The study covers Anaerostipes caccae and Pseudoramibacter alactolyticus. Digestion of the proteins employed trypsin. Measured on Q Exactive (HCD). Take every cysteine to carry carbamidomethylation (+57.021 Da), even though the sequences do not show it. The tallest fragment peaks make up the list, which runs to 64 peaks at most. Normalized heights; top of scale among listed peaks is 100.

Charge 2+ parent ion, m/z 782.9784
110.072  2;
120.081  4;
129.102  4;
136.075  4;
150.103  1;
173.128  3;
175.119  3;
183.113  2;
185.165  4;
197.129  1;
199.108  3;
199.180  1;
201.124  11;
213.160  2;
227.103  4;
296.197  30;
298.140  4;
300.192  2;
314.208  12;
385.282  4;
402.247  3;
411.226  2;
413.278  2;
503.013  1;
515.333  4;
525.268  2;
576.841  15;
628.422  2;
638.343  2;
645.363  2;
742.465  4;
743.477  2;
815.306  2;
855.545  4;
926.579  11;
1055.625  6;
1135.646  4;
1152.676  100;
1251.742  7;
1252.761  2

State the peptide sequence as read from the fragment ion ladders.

Precursor m/z 782.9784 at 2+ works out to 1563.942 Da neutral mass.

With water plus a proton (19.018) as the starting point, the y ladder from the C-terminus reads:
y1 175.119: +156.101 = R
y3 402.247: +227.128 = possibly A + R, or L/I + N, or Q + V (order not shown)
y4 515.333: +113.086 = L/I
y5 628.422: +113.089 = L/I
y6 742.465: +114.043 = N
y7 855.545: +113.080 = L/I
y8 926.579: +71.034 = A
y9 1055.625: +129.046 = E
y10 1152.676: +97.051 = P
y11 1251.742: +99.066 = V
Taking the last y ion from MH+ leaves 313.21 = a gap, not read here

With a proton (1.007) as the starting point, the b ladder from the N-terminus reads:
b2 201.124: +200.117 = possibly L/I + S, or T + V (order not shown)
b3 314.208: +113.084 = L/I
b4 413.278: +99.070 = V

That gives [200.117]LVPEALNLL[227.128]R; these steps do not settle the rest. L stands for leucine or isoleucine, which have the same mass.

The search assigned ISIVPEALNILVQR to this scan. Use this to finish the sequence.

200.117: IS, 200.116 by calculation
227.128: VQ, 227.127 by calculation
Its calculated mass is 1563.935 Da, and the precursor gives 1563.942.

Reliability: confident
Ions assigned:
1152.676	y10
296.197	b3-H2O
576.841	y10++
314.208	b3
926.579	y8
201.124	b2
1251.742	y11
1055.625	y9
385.282	a4
185.165	internal-IV-CO
227.103	internal-PE
298.140	internal-PEA
855.545	y7
742.465	y6
515.333	y4
1135.646	y10-NH3
173.128	a2
199.108	internal-PE-CO
402.247	y3
175.119	y1
411.226	internal-PEAL
525.268	internal-PEALN
300.192	internal-SIV
628.422	y5
413.278	b4
183.113	b2-H2O
213.160	internal-IV
197.129	internal-VP